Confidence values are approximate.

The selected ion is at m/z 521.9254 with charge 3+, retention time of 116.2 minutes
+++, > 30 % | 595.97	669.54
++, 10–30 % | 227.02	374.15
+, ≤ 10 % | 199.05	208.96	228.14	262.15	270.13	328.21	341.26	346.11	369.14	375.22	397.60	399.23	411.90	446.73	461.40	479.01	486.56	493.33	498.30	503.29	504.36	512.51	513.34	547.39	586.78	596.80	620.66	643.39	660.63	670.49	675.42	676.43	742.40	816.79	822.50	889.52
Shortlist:
1) (+26.02)-EAFPGDVFYLHSR (favoured, 80%)
Assignments:
399.23 → y3
675.42 → y5
822.50 → y6
411.90 → y6++
461.40 → y7++
547.39 → y9++
595.97 → y10++
397.60 → y10+++
669.54 → y11++
446.73 → y11+++
227.02 → b2
374.15 → b3
742.40 → b7
199.05 → a2
375.22 → b3 13C
676.43 → y5 13C

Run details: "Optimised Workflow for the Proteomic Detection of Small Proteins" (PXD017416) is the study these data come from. Species of origin: Bacillus subtilis subsp. subtilis str. 168. The digest was prepared with trypsin. Method used for fragmentation: CID. Fragment tolerance: 0.5 m/z.